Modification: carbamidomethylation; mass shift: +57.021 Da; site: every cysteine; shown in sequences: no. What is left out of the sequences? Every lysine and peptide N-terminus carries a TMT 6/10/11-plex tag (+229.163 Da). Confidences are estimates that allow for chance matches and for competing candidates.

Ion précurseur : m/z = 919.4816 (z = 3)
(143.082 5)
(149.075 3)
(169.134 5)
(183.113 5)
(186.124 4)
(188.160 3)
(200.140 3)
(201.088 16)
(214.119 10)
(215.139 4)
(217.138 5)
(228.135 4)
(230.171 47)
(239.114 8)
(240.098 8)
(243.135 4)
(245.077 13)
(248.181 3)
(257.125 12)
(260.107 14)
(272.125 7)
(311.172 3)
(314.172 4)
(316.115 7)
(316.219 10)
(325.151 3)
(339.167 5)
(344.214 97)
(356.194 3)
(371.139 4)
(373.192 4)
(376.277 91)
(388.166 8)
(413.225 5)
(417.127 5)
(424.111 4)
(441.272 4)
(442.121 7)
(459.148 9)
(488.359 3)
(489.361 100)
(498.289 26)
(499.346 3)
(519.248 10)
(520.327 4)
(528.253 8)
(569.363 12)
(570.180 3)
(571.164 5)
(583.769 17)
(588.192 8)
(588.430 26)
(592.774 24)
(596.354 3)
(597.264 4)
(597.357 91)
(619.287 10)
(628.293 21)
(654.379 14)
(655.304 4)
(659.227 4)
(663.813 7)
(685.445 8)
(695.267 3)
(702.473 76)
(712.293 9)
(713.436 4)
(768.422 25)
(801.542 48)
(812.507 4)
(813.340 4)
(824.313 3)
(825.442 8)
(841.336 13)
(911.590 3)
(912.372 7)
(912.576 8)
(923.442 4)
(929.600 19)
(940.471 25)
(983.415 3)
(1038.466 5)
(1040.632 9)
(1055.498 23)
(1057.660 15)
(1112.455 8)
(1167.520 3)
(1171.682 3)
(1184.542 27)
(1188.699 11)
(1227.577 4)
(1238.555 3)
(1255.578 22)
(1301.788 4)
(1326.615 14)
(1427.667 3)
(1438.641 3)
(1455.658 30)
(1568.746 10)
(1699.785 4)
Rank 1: NPGVGNGDDEAAELMQQVNVLK
Reliability: 0.99
Other possibilities: none in contention
PTMs: only the fixed ones | Calculated monoisotopic mass: 2755.4216 Da | Bond coverage: 21 of 21 | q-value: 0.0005 | Protein: Microtubule-associated protein RP/EB family member 1 (MAPRE1, Q15691) | Location: 183-204 | Protein's organism: Homo sapiens | Residues the ladder does not order: none
Peak annotations:
489.361 → y2
344.214 → b1
597.357 → b4
376.277 → y1
702.473 → y4
801.542 → y5
230.171 → intact tag
1455.658 → b13
1184.542 → b10
588.430 → y3
498.289 → b3
768.422 → b6
940.471 → b8
1055.498 → b9
1255.578 → b11
929.600 → y6
201.088 → internal-EA
1057.660 → y7
260.107 → internal-MQ
654.379 → b5
1326.615 → b12
245.077 → internal-DE
257.125 → internal-QQ
569.363 → a4
1188.699 → y8
1568.746 → b14
214.119 → internal-VN
316.219 → a1
1040.632 → y7-NH3
912.576 → y6-NH3
825.442 → b7
388.166 → internal-MQQ
685.445 → y4-NH3
316.115 → internal-DEA
272.125 → internal-EAA
143.082 → internal-AA
1038.466 → b9-NH3
417.127 → internal-GDDE
186.124 → internal-VN-CO
243.135 → internal-EL
1699.785 → b15
1227.577 → a11
1301.788 → y9
373.192 → internal-LMQ
215.139 → internal-EL-CO
314.172 → internal-AEL
923.442 → b8-NH3
441.272 → b2
228.135 → internal-QV
200.140 → internal-QV-CO
311.172 → internal-PGVG
1427.667 → a13
1171.682 → y8-NH3
356.194 → internal-QQV
1238.555 → b11-NH3
1167.520 → b10-NH3
1438.641 → b13-NH3

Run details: Organism of origin: Homo sapiens. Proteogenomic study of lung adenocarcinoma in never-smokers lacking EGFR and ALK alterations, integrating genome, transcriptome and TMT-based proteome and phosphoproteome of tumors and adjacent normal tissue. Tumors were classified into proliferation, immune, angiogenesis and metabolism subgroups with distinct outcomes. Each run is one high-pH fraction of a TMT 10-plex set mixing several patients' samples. Sample conditions: material: lung tissue; clinical group: never-smoker lung adenocarcinoma without EGFR or ALK alteration; extract: tryptic peptides, high-pH reversed-phase fraction, global proteome; fraction: 7. The sample was digested using trypsin. The instrument in this experiment was Q Exactive; ions were fragmented by HCD.